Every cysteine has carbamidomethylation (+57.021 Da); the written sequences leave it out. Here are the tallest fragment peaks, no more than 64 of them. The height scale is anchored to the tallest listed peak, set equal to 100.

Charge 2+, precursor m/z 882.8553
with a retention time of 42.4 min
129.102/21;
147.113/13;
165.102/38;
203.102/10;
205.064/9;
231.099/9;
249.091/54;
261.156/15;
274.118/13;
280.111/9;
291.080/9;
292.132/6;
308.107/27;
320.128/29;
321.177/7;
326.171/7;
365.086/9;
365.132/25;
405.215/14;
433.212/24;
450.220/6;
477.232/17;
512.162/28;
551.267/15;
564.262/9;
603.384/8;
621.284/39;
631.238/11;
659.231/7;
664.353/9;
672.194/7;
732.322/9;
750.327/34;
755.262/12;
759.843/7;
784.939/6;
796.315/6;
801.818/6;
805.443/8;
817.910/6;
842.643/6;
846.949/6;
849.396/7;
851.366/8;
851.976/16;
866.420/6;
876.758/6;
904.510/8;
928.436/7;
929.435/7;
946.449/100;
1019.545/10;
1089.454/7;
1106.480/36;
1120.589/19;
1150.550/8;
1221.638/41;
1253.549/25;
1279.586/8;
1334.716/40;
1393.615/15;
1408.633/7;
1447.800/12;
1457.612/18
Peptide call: FCGM(ox)FCPVEGSSENK - 99%
Formula: C73H109N19O26S3
Theoretical neutral mass: 1763.6953 Da
Matched intensity: 50%
Bonds covered: 12 of 14
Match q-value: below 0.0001
Protein match: Dihydropyrimidinase-related protein 2 (Dpysl2, A0AAQ4VMY7)
Observed mass: 1763.696 Da
Fragment matches:
129.102/21 <y1-H2O>;
147.113/13 <y1>;
165.102/38 <?>;
203.102/10 <?>;
205.064/9 <int(GM(ox))>;
231.099/9 <?>;
249.091/54 <?>;
261.156/15 <y2>;
274.118/13 <?>;
280.111/9 <a2>;
291.080/9 <?>;
292.132/6 <?>;
308.107/27 <b2>;
320.128/29 <?>;
321.177/7 <?>;
326.171/7 <int(PVE)>;
365.086/9 <?>;
365.132/25 <b3>;
405.215/14 <?>;
433.212/24 <?>;
450.220/6 <?>;
477.232/17 <y4>;
512.162/28 <b4>;
551.267/15 <?>;
564.262/9 <y5>;
603.384/8 <?>;
621.284/39 <y6>;
631.238/11 <a5>;
659.231/7 <b5>;
664.353/9 <?>;
672.194/7 <?>;
732.322/9 <y7-H2O>;
750.327/34 <y7>;
755.262/12 <b6-CH4SO>;
759.843/7 <?>;
784.939/6 <?>;
796.315/6 <?>;
801.818/6 <?>;
805.443/8 <?>;
817.910/6 <?>;
842.643/6 <?>;
846.949/6 <?>;
849.396/7 <y8>;
851.366/8 <?>;
851.976/16 <?>;
866.420/6 <?>;
876.758/6 <?>;
904.510/8 <?>;
928.436/7 <y9-H2O>;
929.435/7 <y9-H2O isotope>;
946.449/100 <y9>;
1019.545/10 <?>;
1089.454/7 <y10-NH3>;
1106.480/36 <y10>;
1120.589/19 <?>;
1150.550/8 <?>;
1221.638/41 <?>;
1253.549/25 <y11>;
1279.586/8 <?>;
1334.716/40 <?>;
1393.615/15 <y13-CH4SO>;
1408.633/7 <?>;
1447.800/12 <?>;
1457.612/18 <y13>

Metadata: The study covers Homo sapiens and Mus musculus. Sample conditions: strain: hiPSC-derived induced neurons; material: induced neurons; time: 3 weeks; extract: postsynaptic density fraction. For digestion, trypsin was used. Spectra were recorded on Q Exactive using HCD fragmentation.